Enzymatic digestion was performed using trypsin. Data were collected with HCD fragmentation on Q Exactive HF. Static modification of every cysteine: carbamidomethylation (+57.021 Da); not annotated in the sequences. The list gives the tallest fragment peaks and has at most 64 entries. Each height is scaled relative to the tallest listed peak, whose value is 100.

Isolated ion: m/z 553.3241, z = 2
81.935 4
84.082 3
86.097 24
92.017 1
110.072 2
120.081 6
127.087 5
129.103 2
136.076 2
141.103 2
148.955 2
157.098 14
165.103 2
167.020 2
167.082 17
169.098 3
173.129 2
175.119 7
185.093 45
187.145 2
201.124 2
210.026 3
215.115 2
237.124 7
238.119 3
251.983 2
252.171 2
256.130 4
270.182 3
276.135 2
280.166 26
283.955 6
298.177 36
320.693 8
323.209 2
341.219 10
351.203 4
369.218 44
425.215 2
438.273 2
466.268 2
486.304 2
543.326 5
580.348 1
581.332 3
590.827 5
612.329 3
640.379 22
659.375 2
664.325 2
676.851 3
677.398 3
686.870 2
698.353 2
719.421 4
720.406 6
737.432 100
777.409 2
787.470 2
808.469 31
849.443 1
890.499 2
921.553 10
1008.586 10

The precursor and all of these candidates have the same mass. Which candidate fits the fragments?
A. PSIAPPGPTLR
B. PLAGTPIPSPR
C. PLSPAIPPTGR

It's A: PSIAPPGPTLR. Matched fragment ions of the b and y series: 13 for A, 2 for B and 7 for C.

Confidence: secure, 99%
Annotated peaks: y1 +R (175.12); y4 +PTL (486.30); y5 +G (543.33); y6 +P (640.38); y6^2 (320.69); y7 +P (737.43); y8 +A (808.47); y9 +I (921.55); y10 +S (1008.59); b2 +PS (185.09); b3 +I (298.18); b4 +A (369.22); b5 +P (466.27); y7-H2O (719.42); y7-NH3 (720.41); b2-H2O (167.08); b3-H2O (280.17); b4-H2O (351.20); a2 (157.10); a3 (270.18); a4 (341.22); a5 (438.27); int(AP-CO) (141.10); int(AP) (169.10); int(SI-CO) (173.13); int(SI) (201.12); int(GPT-H2O) (238.12); int(GPT) (256.13); immonium L/I (86.10)